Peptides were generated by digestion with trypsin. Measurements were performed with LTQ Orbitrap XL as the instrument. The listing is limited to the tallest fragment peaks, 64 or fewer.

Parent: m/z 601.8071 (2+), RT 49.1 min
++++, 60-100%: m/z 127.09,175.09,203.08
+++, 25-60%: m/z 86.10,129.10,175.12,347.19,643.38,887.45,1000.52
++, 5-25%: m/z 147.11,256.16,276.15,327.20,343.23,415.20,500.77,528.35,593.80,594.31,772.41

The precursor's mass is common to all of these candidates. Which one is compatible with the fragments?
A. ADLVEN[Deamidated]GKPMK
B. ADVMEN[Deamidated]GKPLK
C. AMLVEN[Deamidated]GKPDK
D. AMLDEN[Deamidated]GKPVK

The answer is AMLDEN[Deamidated]GKPVK, option D. Count the b and y ions that match: 1 for A, 1 for B, 5 for C and 9 for D.

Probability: 99%
Peak annotations:
203.08 → b2
175.09 → a2
86.10 → imm. L/I
887.45 → y8
1000.52 → y9
129.10 → y1-H2O
643.38 → y6
772.41 → y7
343.23 → y3
256.16 → y5-NH3 2+
528.35 → y5
500.77 → y9 2+
147.11 → y1